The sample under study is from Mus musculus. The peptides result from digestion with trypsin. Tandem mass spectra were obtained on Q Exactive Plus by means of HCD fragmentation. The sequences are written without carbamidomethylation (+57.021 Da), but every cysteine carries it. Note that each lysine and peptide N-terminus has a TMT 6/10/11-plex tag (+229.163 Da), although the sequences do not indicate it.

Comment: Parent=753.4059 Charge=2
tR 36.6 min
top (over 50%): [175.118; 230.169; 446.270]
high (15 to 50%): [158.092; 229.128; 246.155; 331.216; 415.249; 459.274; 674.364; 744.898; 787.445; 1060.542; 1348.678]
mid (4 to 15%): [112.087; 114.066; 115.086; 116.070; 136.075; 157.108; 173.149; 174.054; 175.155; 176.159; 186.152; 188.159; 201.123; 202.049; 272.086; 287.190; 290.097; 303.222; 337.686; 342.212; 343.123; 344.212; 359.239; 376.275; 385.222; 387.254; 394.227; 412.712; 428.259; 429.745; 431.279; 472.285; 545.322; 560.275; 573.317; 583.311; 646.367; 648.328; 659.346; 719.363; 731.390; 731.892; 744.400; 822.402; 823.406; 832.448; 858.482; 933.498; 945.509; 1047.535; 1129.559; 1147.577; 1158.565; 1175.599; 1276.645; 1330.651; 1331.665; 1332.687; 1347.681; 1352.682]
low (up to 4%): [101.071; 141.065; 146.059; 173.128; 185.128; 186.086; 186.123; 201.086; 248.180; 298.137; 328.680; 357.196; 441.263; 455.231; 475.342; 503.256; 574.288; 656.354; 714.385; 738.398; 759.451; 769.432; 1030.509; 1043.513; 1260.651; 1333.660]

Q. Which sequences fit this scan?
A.
* TQNTLASDSLAR	very high, 99%

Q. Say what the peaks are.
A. y4 = 446.270 | y1 = 175.118 | whole tag = 230.169 | b4 = 674.364 | b1 = 331.216 | b8 = 1060.542 | y2 = 246.155 | b5 = 787.445 | prec-NH3++ = 744.898 | y2-NH3 = 229.128 | y1-NH3 = 158.092 | b2 = 459.274 | a1 = 303.222 | b6 = 858.482 | b3 = 573.317 | prec-H2O++ = 744.400 | y10 = 1047.535 | y11 = 1175.599 | y7 = 719.363 | b9 = 1147.577 | y9 = 933.498 | y8 = 832.448 | internal SL = 201.123 | imm R-NH3 = 112.087 | y3 = 359.239 | a4 = 646.367 | a2 = 431.279 | b9-H2O = 1129.559 | internal SDS-H2O = 272.086 | y6 = 648.328 | y1-H2O = 157.108 | a3 = 545.322 | b7 = 945.509 | y3-NH3 = 342.212 | internal SDS = 290.097 | y4-H2O = 428.259 | y11-NH3 = 1158.565 | imm Q = 101.071 | b10 = 1260.651 | b4-H2O = 656.354 | internal SL-CO = 173.128 | b5-H2O = 769.432 | y10-NH3 = 1030.509 | a5 = 759.451 | b2-H2O = 441.263 | internal LA = 185.128 | b8-NH3 = 1043.513

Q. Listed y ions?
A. y1, y2, y3, y4, y6, y7, y8, y9, y10 and y11.

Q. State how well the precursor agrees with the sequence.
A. The theoretical value, m/z 753.4097, yields a relative error of -5.0 ppm.

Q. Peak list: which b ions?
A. b1, b2, b3, b4, b5, b6, b7, b8, b9 and b10.